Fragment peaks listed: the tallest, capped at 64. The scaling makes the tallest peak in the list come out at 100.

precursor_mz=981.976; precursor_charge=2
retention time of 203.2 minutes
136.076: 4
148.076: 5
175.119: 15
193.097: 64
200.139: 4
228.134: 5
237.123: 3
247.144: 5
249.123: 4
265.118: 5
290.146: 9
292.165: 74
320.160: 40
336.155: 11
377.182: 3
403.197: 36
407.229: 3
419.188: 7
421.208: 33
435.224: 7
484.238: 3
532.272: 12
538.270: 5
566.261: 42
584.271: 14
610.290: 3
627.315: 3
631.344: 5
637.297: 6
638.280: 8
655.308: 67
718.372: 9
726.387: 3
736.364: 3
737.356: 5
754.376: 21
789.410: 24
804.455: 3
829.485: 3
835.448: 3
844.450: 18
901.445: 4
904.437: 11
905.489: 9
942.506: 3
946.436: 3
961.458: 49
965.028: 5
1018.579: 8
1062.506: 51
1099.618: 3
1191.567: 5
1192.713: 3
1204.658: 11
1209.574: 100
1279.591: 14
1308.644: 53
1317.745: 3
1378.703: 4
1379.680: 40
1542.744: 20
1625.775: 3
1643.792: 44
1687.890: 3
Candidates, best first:
* (cam)-YVTYAVFTGDASVLEDR (45%)
* other (55%)
Observed mass: 1961.937 Da
Fragment ions: immonium Y (136.076); y1 (175.119); a1 (193.097); int TY-CO (237.123); int VF (247.144); int FT (249.123); int TY (265.118); y2 (290.146); a2 (292.165); b2 (320.160); int TYA (336.155); b3-H2O (403.197); y3 (419.188); b3 (421.208); int VTYA (435.224); y4 (532.272); b4-H2O (566.261); b4 (584.271); a5 (627.315); y5 (631.344); b5-H2O (637.297); b5 (655.308); y6 (718.372); a6 (726.387); b6-H2O (736.364); b6 (754.376); y7 (789.410); b7 (901.445); y8 (904.437); y9 (961.458); y10 (1062.506); y11-H2O (1191.567); y11 (1209.574); y12 (1308.644); y13 (1379.680); y14 (1542.744); y15-H2O (1625.775); y15 (1643.792)

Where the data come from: Digestion: trypsin. Instrument = Q Exactive; fragmentation = HCD.